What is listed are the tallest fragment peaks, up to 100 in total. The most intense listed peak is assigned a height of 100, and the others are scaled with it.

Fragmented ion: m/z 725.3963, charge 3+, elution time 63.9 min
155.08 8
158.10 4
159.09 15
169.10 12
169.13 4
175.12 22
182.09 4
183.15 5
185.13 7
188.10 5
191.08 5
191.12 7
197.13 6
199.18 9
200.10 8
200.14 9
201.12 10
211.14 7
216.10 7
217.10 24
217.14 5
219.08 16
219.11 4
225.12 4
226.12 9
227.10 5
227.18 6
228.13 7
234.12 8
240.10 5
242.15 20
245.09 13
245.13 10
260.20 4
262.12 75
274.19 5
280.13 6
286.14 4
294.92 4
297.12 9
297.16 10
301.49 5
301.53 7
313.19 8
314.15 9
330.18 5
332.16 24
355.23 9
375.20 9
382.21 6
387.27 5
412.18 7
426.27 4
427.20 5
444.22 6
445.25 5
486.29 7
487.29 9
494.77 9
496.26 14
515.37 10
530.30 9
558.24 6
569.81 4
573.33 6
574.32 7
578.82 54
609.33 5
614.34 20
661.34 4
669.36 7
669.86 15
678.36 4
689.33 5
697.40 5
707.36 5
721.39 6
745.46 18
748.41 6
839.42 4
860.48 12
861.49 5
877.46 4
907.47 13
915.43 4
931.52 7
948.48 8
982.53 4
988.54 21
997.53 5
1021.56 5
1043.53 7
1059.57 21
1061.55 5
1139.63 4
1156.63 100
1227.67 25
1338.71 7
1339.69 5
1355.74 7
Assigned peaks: {"158.10": "y1-NH3", "169.10": "int. AP", "175.12": "y1", "191.08": "int. SM-CO", "199.18": "int. LL-CO", "200.10": "int. QA", "200.14": "int. NL-CO", "201.12": "int. LS", "217.14": "int. ML-CO", "219.08": "int. SM", "226.12": "int. PAG", "227.18": "int. LL", "228.13": "int. NL", "234.12": "a2", "242.15": "int. LQ", "245.09": "b2-NH3", "245.13": "int. ML", "262.12": "b2", "274.19": "y2", "297.16": "int. QAP", "313.19": "int. LQA", "314.15": "int. LSM-H2O", "332.16": "int. LSM", "355.23": "int. LLQ", "375.20": "b3", "387.27": "y3", "412.18": "int. PAGAD", "426.27": "int. LLQA", "444.22": "b4-H2O", "445.25": "int. LSML", "494.77": "y9(2+)", "515.37": "y4", "530.30": "y10(2+)", "569.81": "y11-H2O(2+)", "578.82": "y11(2+)", "614.34": "y12(2+)", "669.36": "y13-H2O(2+)", "669.86": "y13-NH3(2+)", "678.36": "y13(2+)", "689.33": "b6-NH3", "745.46": "y6", "860.48": "y7", "931.52": "y8", "988.54": "y9", "1059.57": "y10", "1156.63": "y11", "1227.67": "y12", "1338.71": "y13-NH3", "1355.74": "y13"}
Sequences that fit: {"FNLSMLLQAPAGADTEKLVR": "99%"}
Chemical formula: C96H160N26O29S
Calculated monoisotopic mass: 2173.1565 Da
Matched intensity: 68%
Measured neutral mass: 2173.167 Da

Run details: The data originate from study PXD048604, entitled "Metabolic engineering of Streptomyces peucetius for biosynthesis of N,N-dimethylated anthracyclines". The sample was prepared from Streptomyces peucetius subsp. caesius. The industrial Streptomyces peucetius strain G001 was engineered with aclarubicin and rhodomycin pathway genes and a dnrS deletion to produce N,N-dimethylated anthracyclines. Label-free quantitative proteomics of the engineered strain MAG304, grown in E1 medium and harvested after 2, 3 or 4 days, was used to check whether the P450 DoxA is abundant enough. The peptides come from proteins digested with trypsin. Spectra were acquired by HCD fragmentation; the instrument was Q Exactive HF.